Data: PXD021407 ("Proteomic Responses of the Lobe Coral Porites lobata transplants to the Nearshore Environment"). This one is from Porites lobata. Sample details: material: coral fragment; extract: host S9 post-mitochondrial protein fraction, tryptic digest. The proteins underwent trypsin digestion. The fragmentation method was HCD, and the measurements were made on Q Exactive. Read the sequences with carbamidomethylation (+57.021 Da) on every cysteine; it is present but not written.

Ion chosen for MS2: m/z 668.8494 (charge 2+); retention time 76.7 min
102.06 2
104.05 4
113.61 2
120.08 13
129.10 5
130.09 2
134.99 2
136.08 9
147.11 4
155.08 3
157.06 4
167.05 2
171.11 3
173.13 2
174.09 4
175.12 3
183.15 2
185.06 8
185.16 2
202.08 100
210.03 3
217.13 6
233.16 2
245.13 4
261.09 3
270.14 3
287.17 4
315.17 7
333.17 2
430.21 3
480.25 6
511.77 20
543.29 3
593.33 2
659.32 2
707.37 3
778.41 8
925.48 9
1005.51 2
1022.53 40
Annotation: y1 +K = 147.11, y3 +GE = 333.17, y4 +F = 480.25, y5 +I = 593.33, y6 +N = 707.37, y7 +A = 778.41, y8 +F = 925.48, y9 +P = 1022.53, y9²⁺ = 511.77, b2 +SN = 202.08, b3 +I = 315.17, y1-H2O = 129.10, y1-NH3 = 130.09, y9-NH3 = 1005.51, b2-NH3 = 185.06, a2 = 174.09, a3 = 287.17, internal PF-CO = 217.13, internal PF = 245.13, internal PFAN = 430.21, internal PFANI = 543.29, Imm-E = 102.06, Imm-F = 120.08
Putative peptide: SNIPFANIFGEK (confidence 99%)
Modifications: none
Molecular formula: C62H93N15O18
Explained intensity: 84%
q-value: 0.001
Protein: Rieske domain-containing protein (PLOB_00011257, A0ABN8NBV0)
Protein positions: 390-401
Taxon: Porites lobata
Observed mass: 1335.684 Da